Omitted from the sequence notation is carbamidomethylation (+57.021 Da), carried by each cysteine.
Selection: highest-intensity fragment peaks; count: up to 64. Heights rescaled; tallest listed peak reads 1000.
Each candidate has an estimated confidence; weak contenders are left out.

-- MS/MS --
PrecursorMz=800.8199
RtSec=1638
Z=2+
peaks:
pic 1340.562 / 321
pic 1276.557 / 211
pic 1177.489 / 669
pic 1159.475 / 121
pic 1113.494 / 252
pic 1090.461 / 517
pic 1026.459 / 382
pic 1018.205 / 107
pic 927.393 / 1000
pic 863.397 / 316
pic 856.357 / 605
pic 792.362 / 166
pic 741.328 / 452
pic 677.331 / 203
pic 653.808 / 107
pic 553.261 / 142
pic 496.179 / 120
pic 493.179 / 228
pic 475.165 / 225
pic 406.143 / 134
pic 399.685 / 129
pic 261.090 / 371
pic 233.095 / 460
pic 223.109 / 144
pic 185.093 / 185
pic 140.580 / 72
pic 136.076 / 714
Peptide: EMYSYADGMTM(+15.99)SAK (confidence 0.95); alternatively EMYSYADGM(+15.99)TMSAK (confidence 0.05)
Precursor error: -0.2 ppm
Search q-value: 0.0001
Source protein: Tyrosine phenol-lyase (tpl, A0A0D8FQH8)
Residues: 244-257
Organism: Ferrimicrobium acidiphilum
Neutral mass: 1599.625 Da
Residues whose order the peaks leave open: E1-M2, G8-M9, T10-K14
Peak labels, taking the likeliest candidate:
* 136.076 = imm. Y
* 233.095 = a_2
* 261.090 = b_2
* 406.143 = b_3-H2O
* 493.179 = b_4-H2O
* 553.261 = y_5
* 677.331 = y_7-CH4SO
* 741.328 = y_7
* 792.362 = y_8-CH4SO
* 856.357 = y_8
* 863.397 = y_9-CH4SO
* 927.393 = y_9
* 1026.459 = y_10-CH4SO
* 1090.461 = y_10
* 1113.494 = y_11-CH4SO
* 1159.475 = y_11-H2O
* 1177.489 = y_11
* 1276.557 = y_12-CH4SO
* 1340.562 = y_12

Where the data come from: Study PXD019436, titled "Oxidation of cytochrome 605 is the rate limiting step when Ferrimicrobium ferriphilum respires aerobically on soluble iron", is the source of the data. The sample analysed here came from Ferrimicrobium acidiphilum DSM 19497. Sample details: strain: DSM 19497; material: cells. Digest: trypsin. Instrument and fragmentation method: Orbitrap Fusion, HCD.